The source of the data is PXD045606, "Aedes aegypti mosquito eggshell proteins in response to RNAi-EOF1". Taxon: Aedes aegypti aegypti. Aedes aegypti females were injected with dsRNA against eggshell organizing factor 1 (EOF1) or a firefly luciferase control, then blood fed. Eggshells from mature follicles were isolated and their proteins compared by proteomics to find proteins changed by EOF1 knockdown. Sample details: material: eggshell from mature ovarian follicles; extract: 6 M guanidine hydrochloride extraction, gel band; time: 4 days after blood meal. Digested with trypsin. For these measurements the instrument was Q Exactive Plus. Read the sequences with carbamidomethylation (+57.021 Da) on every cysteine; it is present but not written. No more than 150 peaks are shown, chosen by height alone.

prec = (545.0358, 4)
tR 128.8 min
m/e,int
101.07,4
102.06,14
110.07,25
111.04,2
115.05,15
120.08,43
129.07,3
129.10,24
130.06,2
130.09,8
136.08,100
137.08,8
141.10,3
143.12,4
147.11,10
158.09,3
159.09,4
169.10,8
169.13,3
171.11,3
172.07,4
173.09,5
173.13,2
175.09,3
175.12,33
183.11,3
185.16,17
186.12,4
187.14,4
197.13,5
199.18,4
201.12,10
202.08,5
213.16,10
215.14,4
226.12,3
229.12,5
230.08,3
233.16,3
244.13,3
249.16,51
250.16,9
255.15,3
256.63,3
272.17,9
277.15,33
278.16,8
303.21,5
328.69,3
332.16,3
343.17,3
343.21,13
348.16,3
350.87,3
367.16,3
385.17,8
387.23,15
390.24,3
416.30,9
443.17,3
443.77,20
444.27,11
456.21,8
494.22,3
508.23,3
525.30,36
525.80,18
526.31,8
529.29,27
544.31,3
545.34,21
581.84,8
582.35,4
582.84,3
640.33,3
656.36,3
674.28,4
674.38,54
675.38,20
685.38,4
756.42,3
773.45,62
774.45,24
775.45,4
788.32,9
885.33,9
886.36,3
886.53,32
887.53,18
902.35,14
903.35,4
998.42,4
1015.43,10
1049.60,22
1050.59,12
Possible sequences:
- GGNSNDKDNLIYLVEELKR, 99%
Modified residues: none
Molecular formula: C93H153N27O33
Calculated monoisotopic mass: 2176.1124 Da
Precursor mass error: +0.8 ppm
Share of listed intensity explained: 70%
Backbone bonds with an ion: 11 of 18
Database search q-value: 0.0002
Neutral mass: 2176.114 Da
Order not fixed by the main ion series: N3-D8
Peak assignments: 136.08: Y immonium; 773.45: y6; 674.38: y5; 249.16: int IY-CO; 525.30: y8^2; 277.15: int IY; 175.12: y1; 886.53: y7; 774.45: y6 iso1; 1049.60: y8; 443.77: y7^2; 675.38: y5 iso1; 887.53: y7 iso1; 525.80: y8^2 iso1; 185.16: int LV-CO; 115.05: b2; 387.23: y6^2; 902.35: b9; 102.06: E immonium; 444.27: y7^2 iso1; 213.16: int LV; 201.12: int VE-CO; 1015.43: b10; 416.30: y3; 885.33: b9-NH3; 250.16: int IY-CO iso1; 788.32: b8; 581.84: y9^2; 526.31: y8^2 iso2; 137.08: Y immonium iso1; 278.16: int IY iso1; 202.08: int NS; 229.12: int VE; 303.21: y2; 998.42: b10-NH3; 582.35: y9^2 iso1; 903.35: b9 iso1; 172.07: int GN; 775.45: y6 iso2; 756.42: y6-NH3; 508.23: b10^2; 390.24: int LIY; 158.09: y1-NH3; 230.08: int ND; 656.36: y5-H2O; 328.69: y5-H2O^2; 244.13: int DK; 443.17: b9-NH3^2